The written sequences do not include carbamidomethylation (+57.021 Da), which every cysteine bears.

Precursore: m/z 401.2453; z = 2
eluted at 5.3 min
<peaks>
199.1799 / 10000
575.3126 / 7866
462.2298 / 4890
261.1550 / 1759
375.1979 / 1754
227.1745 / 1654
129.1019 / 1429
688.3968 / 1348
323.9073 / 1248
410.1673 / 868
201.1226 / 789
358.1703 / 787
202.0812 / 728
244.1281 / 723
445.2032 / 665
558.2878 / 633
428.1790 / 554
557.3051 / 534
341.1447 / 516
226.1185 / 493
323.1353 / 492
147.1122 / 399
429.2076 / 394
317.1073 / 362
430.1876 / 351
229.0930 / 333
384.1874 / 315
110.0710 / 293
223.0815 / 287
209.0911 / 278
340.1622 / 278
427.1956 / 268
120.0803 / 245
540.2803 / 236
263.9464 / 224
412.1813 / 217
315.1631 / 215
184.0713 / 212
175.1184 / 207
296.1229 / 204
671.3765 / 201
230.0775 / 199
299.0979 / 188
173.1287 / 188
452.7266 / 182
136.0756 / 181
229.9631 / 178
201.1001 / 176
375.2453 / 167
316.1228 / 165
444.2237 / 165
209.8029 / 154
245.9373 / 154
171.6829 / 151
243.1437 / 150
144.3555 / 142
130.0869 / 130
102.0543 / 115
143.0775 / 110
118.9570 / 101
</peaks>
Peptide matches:
  LIISNNK: low
  LLLSNNK: low
  LILSNNK: very low
The sequence fits with Ile and with Leu.
Precursor neutral mass: 800.476 Da
Peak assignments, taking the likeliest candidate: a2 at 199.1799, y5 at 575.3126, y4 at 462.2298, y2 at 261.1550, y3 at 375.1979, b2 at 227.1745, y1-H2O at 129.1019, y6 at 688.3968, int(IS) at 201.1226, y3-NH3 at 358.1703, int(SN) at 202.0812, y2-NH3 at 244.1281, y4-NH3 at 445.2032, y5-NH3 at 558.2878, y5-H2O at 557.3051, y1 at 147.1122, int(ISNN) at 429.2076, int(NN) at 229.0930, int(ISN) at 315.1631, int(SN-H2O) at 184.0713, y6-NH3 at 671.3765, int(IS-CO) at 173.1287, int(SNN) at 316.1228, y4-H2O at 444.2237, y2-H2O at 243.1437, y1-NH3 at 130.0869

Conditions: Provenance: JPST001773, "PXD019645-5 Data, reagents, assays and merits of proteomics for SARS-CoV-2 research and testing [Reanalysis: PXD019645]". The protease used was trypsin. Instrument of acquisition: Orbitrap Fusion Lumos.